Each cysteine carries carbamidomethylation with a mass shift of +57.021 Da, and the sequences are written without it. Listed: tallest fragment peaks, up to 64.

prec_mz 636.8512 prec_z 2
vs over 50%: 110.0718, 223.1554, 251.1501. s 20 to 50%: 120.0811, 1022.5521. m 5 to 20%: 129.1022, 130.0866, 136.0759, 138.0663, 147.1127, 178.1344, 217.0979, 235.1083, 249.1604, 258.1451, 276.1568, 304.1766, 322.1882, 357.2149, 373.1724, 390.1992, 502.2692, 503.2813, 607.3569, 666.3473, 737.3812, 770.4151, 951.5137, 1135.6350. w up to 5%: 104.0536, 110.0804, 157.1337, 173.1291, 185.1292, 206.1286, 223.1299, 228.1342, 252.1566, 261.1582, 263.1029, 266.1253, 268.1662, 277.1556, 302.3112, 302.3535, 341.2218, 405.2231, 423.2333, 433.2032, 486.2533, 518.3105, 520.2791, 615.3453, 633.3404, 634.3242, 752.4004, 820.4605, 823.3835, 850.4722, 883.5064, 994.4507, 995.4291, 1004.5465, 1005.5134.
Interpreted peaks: y1 (147.1127); y2 (276.1568); y3 (390.1992); y4 (503.2813); y5 (666.3473); y6 (737.3812); y7 (850.4722); y8 (951.5137); y9 (1022.5521); y10 (1135.6350); b2 (251.1501); b3 (322.1882); b4 (423.2333); b6 (607.3569); b6(2+) (304.1766); b7 (770.4151); b8 (883.5064); y1-H2O (129.1022); y1-NH3 (130.0866); y2-H2O (258.1451); y3-NH3 (373.1724); y4-NH3 (486.2533); y9-H2O (1004.5465); y9-NH3 (1005.5134); b4-H2O (405.2231); b5-H2O (518.3105); b7-H2O (752.4004); a2 (223.1554); int(IA-CO) (157.1337); int(IA) (185.1292); int(LN) (228.1342); int(AY) (235.1083); int(YL-CO) (249.1604); int(YL) (277.1556); int(ATIA) (357.2149); immonium H (110.0718); immonium Y (136.0759)
Peptide call: HIATIAYLNEK
Probability correct: 99%
Also possible: none close
Molecular formula: C58H93N15O17 | Calculated mass: 1271.6874 Da | Precursor mass error: +0.4 ppm | Bond coverage: 10 of 10 | Observed mass: 1271.688 Da | Order taken from the database: none

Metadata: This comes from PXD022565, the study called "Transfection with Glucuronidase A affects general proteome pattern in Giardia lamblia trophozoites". Source organism: Giardia duodenalis assemblage B. Experimental condition: strain: WBC6; material: trophozoites; genotype: wild type (untransfected); medium: modified TYI-S-33. Enzyme used for proteolysis: trypsin. Instrument: Q Exactive HF, HCD.